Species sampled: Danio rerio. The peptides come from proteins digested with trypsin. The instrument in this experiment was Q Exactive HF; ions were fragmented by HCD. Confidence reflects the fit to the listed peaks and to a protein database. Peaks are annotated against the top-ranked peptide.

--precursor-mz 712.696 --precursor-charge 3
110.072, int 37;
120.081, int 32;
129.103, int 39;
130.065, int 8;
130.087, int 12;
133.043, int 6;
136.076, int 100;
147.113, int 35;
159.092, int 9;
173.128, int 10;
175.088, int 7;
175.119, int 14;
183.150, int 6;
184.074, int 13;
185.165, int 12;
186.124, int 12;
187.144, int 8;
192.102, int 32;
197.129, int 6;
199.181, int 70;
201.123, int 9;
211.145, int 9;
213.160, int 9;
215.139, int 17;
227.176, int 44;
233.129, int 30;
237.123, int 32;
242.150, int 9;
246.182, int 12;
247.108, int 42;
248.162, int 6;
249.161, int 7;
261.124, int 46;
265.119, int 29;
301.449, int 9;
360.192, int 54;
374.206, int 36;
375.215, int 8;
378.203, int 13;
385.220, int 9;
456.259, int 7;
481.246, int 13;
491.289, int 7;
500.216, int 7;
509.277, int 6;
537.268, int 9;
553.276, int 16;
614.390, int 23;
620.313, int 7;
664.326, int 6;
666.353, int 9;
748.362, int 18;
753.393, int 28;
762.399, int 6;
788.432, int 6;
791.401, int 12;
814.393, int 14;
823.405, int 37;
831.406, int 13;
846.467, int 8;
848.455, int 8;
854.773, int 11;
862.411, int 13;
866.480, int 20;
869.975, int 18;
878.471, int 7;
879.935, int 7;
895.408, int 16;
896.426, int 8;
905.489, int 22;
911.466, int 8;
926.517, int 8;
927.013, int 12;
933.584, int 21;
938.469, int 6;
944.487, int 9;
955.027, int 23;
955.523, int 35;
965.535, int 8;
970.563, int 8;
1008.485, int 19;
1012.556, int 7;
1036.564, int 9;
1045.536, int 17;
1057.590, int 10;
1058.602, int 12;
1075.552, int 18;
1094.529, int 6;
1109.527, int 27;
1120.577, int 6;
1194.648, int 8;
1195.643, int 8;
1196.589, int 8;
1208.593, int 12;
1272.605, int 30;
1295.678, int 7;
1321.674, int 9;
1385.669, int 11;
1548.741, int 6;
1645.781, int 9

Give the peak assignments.
immonium H = 110.072; y1-H2O = 129.103; y1-NH3 = 130.087; immonium Y = 136.076; y1 = 147.113; a2 = 237.123; b2-H2O = 247.108; y2 = 248.162; b2 = 265.119; b3-H2O = 360.192; int. LPY = 374.206; b3 = 378.203; y3 = 385.220; y4 = 456.259; b4 = 491.289; int. PYLY = 537.268; y6 = 748.362; y13-CH4SO(2+) = 791.401; y13-H2O(2+) = 814.393; y13(2+) = 823.405; y7-CH4SO = 831.406; b7-H2O = 846.467; y14(2+) = 879.935; y7 = 895.408; y8-CH4SO = 944.487; y8 = 1008.485; y9-CH4SO = 1045.536; y9 = 1109.527; y10-CH4SO = 1208.593; y10 = 1272.605; y11-CH4SO = 1321.674; y11 = 1385.669; y12 = 1548.741; y13 = 1645.781

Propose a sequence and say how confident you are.
YTLLPYLYTLM(+15.99)YEAHTK (prob. 0.99)

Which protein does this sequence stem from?
Sucrase-isomaltase, intestinal (si, A0AC58HWA7), residues 1570 to 1586.